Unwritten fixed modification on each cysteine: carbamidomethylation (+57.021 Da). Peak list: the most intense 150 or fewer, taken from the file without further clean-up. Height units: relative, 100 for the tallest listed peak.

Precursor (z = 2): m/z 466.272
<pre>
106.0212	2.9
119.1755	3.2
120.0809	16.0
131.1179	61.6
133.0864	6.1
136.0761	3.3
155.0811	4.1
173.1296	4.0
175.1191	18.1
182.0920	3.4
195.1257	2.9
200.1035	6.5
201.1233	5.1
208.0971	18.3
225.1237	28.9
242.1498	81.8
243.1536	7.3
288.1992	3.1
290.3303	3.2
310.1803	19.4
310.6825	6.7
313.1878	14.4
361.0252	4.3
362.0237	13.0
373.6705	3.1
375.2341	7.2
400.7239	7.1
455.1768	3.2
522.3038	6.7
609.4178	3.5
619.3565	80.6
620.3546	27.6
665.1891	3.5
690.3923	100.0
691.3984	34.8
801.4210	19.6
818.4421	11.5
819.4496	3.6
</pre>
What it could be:
1. LQAPFSLR - medium
2. LQAPFSIR - very low
The sequence fits with Ile and with Leu.
Explained peaks (best match):
ion	m/z
y6	690.39
b2	242.15
y5	619.36
y6 13C	691.40
b2-NH3	225.12
y5 13C	620.35
y7-NH3	801.42
y5++	310.18
y1	175.12
F immonium	120.08
b3	313.19
y7	818.44
b2 13C	243.15
y3	375.23
y7-H2O++	400.72
y4	522.30
y5++ 13C	310.68
int QA	200.10
int SL	201.12
int SL-CO	173.13
y7 13C	819.45
y2	288.20

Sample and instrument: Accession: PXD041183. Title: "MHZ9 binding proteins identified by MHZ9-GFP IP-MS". Source organism: Oryza sativa. The study identifies proteins that bind the rice protein MHZ9 by immunoprecipitation and mass spectrometry. Ethylene-treated etiolated seedlings expressing GFP-MHZ9 were to be compared with wild-type seedlings as negative control. Recorded for this sample: material: etiolated seedlings; treatment: ethylene; dose: 10 μL/L; time: 8 h ethylene, 2-day-old seedlings; extract: GFP-Trap immunoprecipitation. The proteins were cleaved with trypsin. The instrument was Q Exactive.